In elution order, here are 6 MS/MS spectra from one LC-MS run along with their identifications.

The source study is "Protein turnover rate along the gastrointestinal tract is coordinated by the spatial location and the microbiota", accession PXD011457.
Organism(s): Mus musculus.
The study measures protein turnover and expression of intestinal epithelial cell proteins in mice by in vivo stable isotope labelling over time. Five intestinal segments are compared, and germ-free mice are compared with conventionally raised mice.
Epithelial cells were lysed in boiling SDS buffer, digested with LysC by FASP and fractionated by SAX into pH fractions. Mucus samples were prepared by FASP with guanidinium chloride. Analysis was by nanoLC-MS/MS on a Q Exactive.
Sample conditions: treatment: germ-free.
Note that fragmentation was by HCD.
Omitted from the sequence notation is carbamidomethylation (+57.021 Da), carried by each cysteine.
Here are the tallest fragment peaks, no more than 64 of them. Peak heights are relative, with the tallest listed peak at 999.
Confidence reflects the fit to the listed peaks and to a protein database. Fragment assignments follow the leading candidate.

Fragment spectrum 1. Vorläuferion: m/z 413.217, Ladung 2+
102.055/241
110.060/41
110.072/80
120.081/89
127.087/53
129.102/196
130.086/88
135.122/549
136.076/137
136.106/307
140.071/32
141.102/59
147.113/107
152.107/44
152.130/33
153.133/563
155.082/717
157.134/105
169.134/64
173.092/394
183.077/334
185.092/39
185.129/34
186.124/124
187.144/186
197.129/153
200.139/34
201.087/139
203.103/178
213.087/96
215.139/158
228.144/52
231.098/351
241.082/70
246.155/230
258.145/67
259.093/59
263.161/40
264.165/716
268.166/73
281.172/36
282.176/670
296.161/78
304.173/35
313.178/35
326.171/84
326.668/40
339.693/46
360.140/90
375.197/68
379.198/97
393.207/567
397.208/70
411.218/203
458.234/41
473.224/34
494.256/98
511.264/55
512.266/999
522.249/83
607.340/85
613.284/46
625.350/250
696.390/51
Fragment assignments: 102.055 (a1), 135.122 (y1-H2O), 136.106 (y1-NH3), 153.133 (y1), 157.134 (int AL-CO), 173.092 (a2), 183.077 (b2-H2O), 185.129 (int AL), 187.144 (int LT-CO), 197.129 (int LT-H2O), 201.087 (b2), 203.103 (int TE-CO), 213.087 (int TE-H2O), 215.139 (int LT), 231.098 (int TE), 241.082 (int EE-H2O), 259.093 (int EE), 264.165 (y2-H2O), 282.176 (y2), 296.161 (b3-H2O), 304.173 (y5-H2O++), 313.178 (y5++), 339.693 (y6-H2O++), 360.140 (int TEE), 393.207 (y3-H2O), 397.208 (b4-H2O), 411.218 (y3), 473.224 (int LTEE), 494.256 (y4-H2O), 512.266 (y4), 607.340 (y5-H2O), 625.350 (y5), 696.390 (y6)
Suggested sequence: EALTEEK[Label:13C(6)]
Confidence in the match: secure, 99%
Formula: C28[13C]6H58N8O15; Bond coverage: 6 of 6; Residues the ladder does not order: none

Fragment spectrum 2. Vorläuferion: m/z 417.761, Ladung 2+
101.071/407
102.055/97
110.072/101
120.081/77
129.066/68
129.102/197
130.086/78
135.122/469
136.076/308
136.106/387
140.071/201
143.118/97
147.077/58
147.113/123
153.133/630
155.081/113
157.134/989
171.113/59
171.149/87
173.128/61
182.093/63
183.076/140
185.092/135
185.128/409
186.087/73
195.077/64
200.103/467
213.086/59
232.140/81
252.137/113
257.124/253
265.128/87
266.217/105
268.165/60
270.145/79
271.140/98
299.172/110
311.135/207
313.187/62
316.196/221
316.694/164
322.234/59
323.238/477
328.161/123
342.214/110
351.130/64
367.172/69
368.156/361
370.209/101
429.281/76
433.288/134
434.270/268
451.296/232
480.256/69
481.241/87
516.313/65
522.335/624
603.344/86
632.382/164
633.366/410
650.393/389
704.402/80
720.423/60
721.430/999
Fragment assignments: 101.071 (imm. Q), 135.122 (y1-H2O), 136.106 (y1-NH3), 143.118 (int GL-CO), 153.133 (y1), 157.134 (a2), 171.113 (int GL), 185.128 (b2), 186.087 (int QG), 200.103 (int AQ), 257.124 (int AQG), 266.217 (y2), 271.140 (int AQA), 299.172 (int QGL), 313.187 (b3), 323.238 (y3), 328.161 (int QAQ), 370.209 (int AQGL), 433.288 (y4-H2O), 434.270 (y4-NH3), 451.296 (y4), 522.335 (y5), 633.366 (y6-NH3), 650.393 (y6), 704.402 (y7-NH3), 721.430 (y7)
Suggested sequence: IAQAQGLK[Label:13C(6)]
Confidence in the match: secure, 99%
Formula: C30[13C]6H65N11O11; Bond coverage: 7 of 7; Residues the ladder does not order: none

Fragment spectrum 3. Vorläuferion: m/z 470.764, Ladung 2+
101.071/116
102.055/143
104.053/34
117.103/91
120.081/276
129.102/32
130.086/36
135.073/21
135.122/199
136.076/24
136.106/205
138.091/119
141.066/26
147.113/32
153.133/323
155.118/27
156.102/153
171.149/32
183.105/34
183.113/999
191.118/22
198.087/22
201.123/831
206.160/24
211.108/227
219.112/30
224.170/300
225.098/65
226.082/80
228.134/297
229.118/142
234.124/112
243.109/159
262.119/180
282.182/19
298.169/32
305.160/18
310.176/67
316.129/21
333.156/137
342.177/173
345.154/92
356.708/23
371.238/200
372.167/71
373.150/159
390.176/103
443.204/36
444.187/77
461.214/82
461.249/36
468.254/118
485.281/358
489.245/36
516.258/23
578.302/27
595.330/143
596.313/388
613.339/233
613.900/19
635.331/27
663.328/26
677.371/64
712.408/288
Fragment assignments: 101.071 (imm. Q), 102.055 (a1), 120.081 (imm. F), 135.122 (y1-H2O), 136.106 (y1-NH3), 153.133 (y1), 191.118 (int FA-CO), 201.123 (a2), 206.160 (y2-H2O), 211.108 (b2-H2O), 219.112 (int FA), 224.170 (y2), 228.134 (int VQ), 229.118 (b2), 234.124 (int NF-CO), 243.109 (int QN), 262.119 (int NF), 310.176 (b3-H2O), 333.156 (int NFA), 342.177 (int VQN), 356.708 (y6++), 371.238 (y3), 390.176 (int QNF), 461.214 (int QNFA), 468.254 (y4-NH3), 485.281 (y4), 489.245 (int VQNF), 596.313 (y5-NH3), 613.339 (y5), 712.408 (y6)
Suggested sequence: EVVQNFAK[Label:13C(6)]
Confidence in the match: secure, 99%
Formula: C36[13C]6H67N11O13; Bond coverage: 6 of 7; Residues the ladder does not order: E1-V2

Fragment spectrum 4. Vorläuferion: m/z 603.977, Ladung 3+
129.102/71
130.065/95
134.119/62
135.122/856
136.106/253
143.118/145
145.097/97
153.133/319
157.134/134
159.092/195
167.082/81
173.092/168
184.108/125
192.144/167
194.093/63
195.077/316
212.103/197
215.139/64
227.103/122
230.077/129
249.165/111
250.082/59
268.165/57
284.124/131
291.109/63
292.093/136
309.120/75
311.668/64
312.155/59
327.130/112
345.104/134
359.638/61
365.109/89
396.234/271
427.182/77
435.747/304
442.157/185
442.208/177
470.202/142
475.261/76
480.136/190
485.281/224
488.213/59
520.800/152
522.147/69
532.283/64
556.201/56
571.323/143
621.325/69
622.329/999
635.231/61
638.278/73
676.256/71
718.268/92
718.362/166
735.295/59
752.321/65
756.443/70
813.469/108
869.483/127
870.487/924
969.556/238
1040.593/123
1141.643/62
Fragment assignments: 135.122 (y1-H2O), 136.106 (y1-NH3), 145.097 (int TA-CO), 153.133 (y1), 159.092 (imm. W), 173.092 (int TA), 184.108 (a2), 192.144 (int GK[Label:13C(6)]), 194.093 (b2-H2O), 195.077 (b2-NH3), 212.103 (b2), 215.139 (int LT), 227.103 (int PE), 230.077 (int ND), 249.165 (int GGK[Label:13C(6)]), 284.124 (int PEG), 309.120 (b3-NH3), 311.668 (y5++), 327.130 (int PND), 345.104 (int NDD), 396.234 (y3), 435.747 (y8++), 442.157 (int PNDD), 470.202 (int PEGW), 485.281 (y9++), 520.800 (y10++), 556.201 (b5), 571.323 (y11++), 622.329 (y5), 752.321 (b7-H2O), 756.443 (y6), 813.469 (y7), 870.487 (y8), 969.556 (y9), 1040.593 (y10), 1141.643 (y11)
Suggested sequence: NPNDDLTAVGGK[Label:13C(6)]PEGWK[Label:13C(6)]
Confidence in the match: secure, 99%
Formula: C66[13C]12H120N22O27; Bond coverage: 11 of 16; Residues the ladder does not order: N1-P2, N3-D5, P13-E14, G15-W16

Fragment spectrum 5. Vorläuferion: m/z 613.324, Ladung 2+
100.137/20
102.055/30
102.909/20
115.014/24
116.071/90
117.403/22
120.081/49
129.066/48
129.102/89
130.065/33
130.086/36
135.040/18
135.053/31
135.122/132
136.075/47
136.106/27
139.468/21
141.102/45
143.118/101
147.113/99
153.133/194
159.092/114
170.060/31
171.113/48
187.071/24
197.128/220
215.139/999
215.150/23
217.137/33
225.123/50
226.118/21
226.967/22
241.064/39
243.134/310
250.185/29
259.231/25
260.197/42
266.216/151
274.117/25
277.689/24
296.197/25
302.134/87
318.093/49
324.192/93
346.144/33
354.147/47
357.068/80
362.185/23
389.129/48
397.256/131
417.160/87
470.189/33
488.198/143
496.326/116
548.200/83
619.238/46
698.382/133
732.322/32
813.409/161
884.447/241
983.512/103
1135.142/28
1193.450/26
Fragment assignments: 102.055 (a1), 135.122 (y1-H2O), 136.106 (y1-NH3), 143.118 (int VA-CO), 153.133 (y1), 171.113 (int VA), 187.071 (int AD), 215.139 (a2), 225.123 (b2-H2O), 243.134 (b2), 266.216 (y2), 302.134 (int SDV), 318.093 (int DSD), 324.192 (b3-H2O), 346.144 (int DVM), 389.129 (int ADSD), 397.256 (y3), 417.160 (int DSDV), 496.326 (y4), 698.382 (y6), 813.409 (y7), 884.447 (y8), 983.512 (y9)
Suggested sequence: EIVADSDVMLK[Label:13C(6)]
Confidence in the match: secure, 99%
Formula: C46[13C]6H90N12O19S; Bond coverage: 8 of 10; Residues the ladder does not order: E1-I2, S6-D7

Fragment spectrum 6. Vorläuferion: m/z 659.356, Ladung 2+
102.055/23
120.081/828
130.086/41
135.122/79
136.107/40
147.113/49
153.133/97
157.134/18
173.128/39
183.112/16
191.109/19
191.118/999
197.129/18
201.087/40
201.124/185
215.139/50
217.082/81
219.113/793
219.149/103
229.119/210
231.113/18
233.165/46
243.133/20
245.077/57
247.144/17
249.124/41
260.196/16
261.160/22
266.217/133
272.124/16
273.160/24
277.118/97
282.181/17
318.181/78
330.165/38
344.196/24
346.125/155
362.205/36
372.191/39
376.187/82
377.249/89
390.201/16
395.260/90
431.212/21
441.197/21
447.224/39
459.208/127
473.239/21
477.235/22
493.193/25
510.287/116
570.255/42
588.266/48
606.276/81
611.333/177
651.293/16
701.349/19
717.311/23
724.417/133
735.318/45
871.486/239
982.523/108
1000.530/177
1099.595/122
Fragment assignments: 102.055 (imm. E), 120.081 (imm. F), 135.122 (y1-H2O), 136.107 (y1-NH3), 153.133 (y1), 191.118 (a2), 197.129 (int LT-H2O), 201.124 (int VE-CO), 215.139 (int LT), 217.082 (int TD), 219.113 (b2), 219.149 (int FV-CO), 229.119 (int VE), 233.165 (int FL-CO), 243.133 (int EI), 245.077 (int DE), 247.144 (int FV), 249.124 (int EF-CO), 261.160 (int FL), 266.217 (y2), 277.118 (int EF), 318.181 (b3), 330.165 (int LTD), 344.196 (int FLT-H2O), 346.125 (int TDE), 362.205 (int FLT), 372.191 (int EFL-H2O), 376.187 (int FVE), 377.249 (y3-H2O), 390.201 (int EFL), 395.260 (y3), 447.224 (b4), 459.208 (int LTDE), 477.235 (int FLTD), 510.287 (y4), 611.333 (y5), 724.417 (y6), 871.486 (y7), 982.523 (y8-H2O), 1000.530 (y8), 1099.595 (y9)
Suggested sequence: AFVEFLTDEIK[Label:13C(6)]
Confidence in the match: secure, 99%
Formula: C56[13C]6H94N12O19; Bond coverage: 9 of 10; Residues the ladder does not order: A1-F2